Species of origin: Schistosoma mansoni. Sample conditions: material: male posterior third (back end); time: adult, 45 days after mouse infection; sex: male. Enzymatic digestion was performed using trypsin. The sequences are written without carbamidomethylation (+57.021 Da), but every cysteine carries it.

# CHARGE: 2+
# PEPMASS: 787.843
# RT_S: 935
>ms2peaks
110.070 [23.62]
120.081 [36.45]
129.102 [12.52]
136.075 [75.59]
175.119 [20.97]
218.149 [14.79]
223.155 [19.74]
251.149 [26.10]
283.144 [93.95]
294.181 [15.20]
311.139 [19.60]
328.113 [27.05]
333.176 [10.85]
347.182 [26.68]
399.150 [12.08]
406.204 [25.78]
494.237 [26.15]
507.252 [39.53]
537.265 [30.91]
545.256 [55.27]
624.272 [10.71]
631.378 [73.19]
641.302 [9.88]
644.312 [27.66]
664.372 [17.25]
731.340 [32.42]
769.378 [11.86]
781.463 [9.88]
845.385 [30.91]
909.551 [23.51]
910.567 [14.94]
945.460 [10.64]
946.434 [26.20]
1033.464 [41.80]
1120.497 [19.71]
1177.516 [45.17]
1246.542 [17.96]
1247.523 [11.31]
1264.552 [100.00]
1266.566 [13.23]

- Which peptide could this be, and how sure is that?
  #1 YFSGSSTNSHTGSSR: 0.99

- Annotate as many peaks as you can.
  175.12 = y1; 406.20 = y4; 507.25 = y5; 644.31 = y6; 731.34 = y7; 845.39 = y8; 946.43 = y9; 1033.46 = y10; 1120.50 = y11; 1177.52 = y12; 1264.55 = y13; 311.14 = b2; 1246.54 = y13-H2O; 1247.52 = y13-NH3; 283.14 = a2; 110.07 = H immonium; 120.08 = F immonium; 136.08 = Y immonium

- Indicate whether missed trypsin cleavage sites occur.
  None.

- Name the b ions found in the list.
  b2.